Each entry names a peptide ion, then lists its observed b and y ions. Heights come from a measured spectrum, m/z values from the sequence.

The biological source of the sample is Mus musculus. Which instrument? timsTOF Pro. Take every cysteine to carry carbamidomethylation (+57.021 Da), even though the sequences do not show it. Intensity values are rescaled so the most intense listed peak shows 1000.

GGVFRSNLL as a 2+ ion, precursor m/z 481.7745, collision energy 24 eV
749.430 -- 1000 <y6+>
718.363 -- 819 <b7+>
831.447 -- 426 <b8+>
517.288 -- 218 <b5+>
602.362 -- 203 <y5+>
604.320 -- 183 <b6+>
359.229 -- 163 <y3+>
446.261 -- 114 <y4+>
848.499 -- 89 <y7+>

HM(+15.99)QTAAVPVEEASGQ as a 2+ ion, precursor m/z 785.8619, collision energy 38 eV
755.350 -- 1000 <b7+>
362.167 -- 606 <y4+>
915.442 -- 503 <y9+>
816.373 -- 485 <y8+>
951.472 -- 455 <b9+>
491.210 -- 442 <y5+>
514.208 -- 430 <b4+>
585.245 -- 424 <b5+>
656.282 -- 388 <b6+>
719.321 -- 364 <y7+>
1080.514 -- 333 <b10+>
852.403 -- 267 <b8+>
620.252 -- 182 <y6+>

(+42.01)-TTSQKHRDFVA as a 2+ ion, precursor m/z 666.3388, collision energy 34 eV
607.320 -- 1000 <y5+>
332.145 -- 946 <b3+>
1000.532 -- 935 <y8+>
588.299 -- 783 <b5+>
872.474 -- 783 <y7+>
744.379 -- 707 <y6+>
1087.564 -- 391 <y9+>

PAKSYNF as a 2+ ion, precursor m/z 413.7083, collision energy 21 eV
658.320 -- 1000 <y5+>
729.357 -- 551 <y6+>
661.330 -- 442 <b6+>
530.225 -- 333 <y4+>
547.287 -- 279 <b5+>
384.224 -- 272 <b4+>
443.193 -- 231 <y3+>

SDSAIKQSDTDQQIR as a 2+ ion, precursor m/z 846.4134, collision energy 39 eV
474.219 -- 1000 <b5+>
544.320 -- 381 <y4+>
361.135 -- 367 <b4+>
659.347 -- 354 <y5+>
1033.480 -- 340 <b10+>
1090.512 -- 320 <y9+>
602.314 -- 313 <b6+>
760.395 -- 313 <y6+>
817.405 -- 292 <b8+>
875.422 -- 279 <y7+>
416.262 -- 265 <y3+>
962.454 -- 252 <y8+>
730.373 -- 218 <b7+>
932.432 -- 75 <b9+>

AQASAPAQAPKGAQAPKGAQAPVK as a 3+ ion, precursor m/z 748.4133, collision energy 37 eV
908.015 -- 1000 <y19++>
724.423 -- 847 <y15++>
414.271 -- 720 <y4+>
1022.569 -- 663 <y22++>
448.272 -- 542 <y9++>
859.489 -- 503 <y18++>
759.941 -- 484 <y16++>
358.172 -- 439 <b4+>
597.299 -- 420 <b7+>
343.234 -- 401 <y3+>
429.209 -- 388 <b5+>
639.333 -- 388 <b14++>
895.536 -- 388 <y9+>
943.534 -- 388 <y20++>
851.455 -- 376 <b19++>
674.852 -- 325 <b15++>
987.050 -- 325 <y21++>
999.529 -- 261 <b22++>
675.896 -- 242 <y14++>
1094.632 -- 198 <y11+>
966.573 -- 153 <y10+>
542.330 -- 127 <y5+>
796.395 -- 127 <b9+>
670.388 -- 70 <y7+>